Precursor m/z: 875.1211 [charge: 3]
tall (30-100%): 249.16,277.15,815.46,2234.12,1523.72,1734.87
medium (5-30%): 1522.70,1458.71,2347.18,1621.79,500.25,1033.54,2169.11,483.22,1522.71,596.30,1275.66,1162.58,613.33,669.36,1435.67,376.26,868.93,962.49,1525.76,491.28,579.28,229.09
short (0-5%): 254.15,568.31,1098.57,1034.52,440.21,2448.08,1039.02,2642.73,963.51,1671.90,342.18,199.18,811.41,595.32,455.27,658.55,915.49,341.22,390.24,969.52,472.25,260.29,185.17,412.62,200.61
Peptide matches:
- YLISANNILVSC(cam)LEAM(ox)PNLDTKK - 99%
Modified residues: carbamidomethylation on C12 and oxidation on M16
Molecular formula: C114H191N29O37S2
Precursor mass error: +0.7 ppm
Intensity explained: 68%
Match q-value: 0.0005
Observed mass: 2622.341 Da
Residues whose order the peaks leave open: Y1-L2, S4-I8, P17-L19, T21-K23
Assigned peaks: {"y3": 376.26, "y4": 491.28, "y7": 815.46, "y8": 962.49, "y9": 1033.54, "y10": 1162.58, "y11": 1275.66, "y12": 1435.67, "y13": 1522.71, "y14": 1621.79, "y14++": 811.41, "y15": 1734.87, "y20": 2234.12, "y21": 2347.18, "b2": 277.15, "b3": 390.24, "y10-CH4SO": 1098.57, "y16-H2O++": 915.49, "a2": 249.16, "int NN": 229.09, "int NIL": 341.22, "int NNI": 342.18, "int PNLD": 440.21, "int PNLDTK": 669.36}

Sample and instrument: Taxon: Flavobacterium johnsoniae. Sample details: strain: CJ1827 (streptomycin-resistant derivative of ATCC 17061); material: cell lysate; medium: Casitone Yeast Extract (CYE); extract: anti-GFP co-immunoprecipitation after DSSO cross-linking. Digestion enzyme: trypsin. Note that the instrument was Q Exactive Plus. Processing: isotope clusters collapsed and converted to charge 1; other peaks left as measured.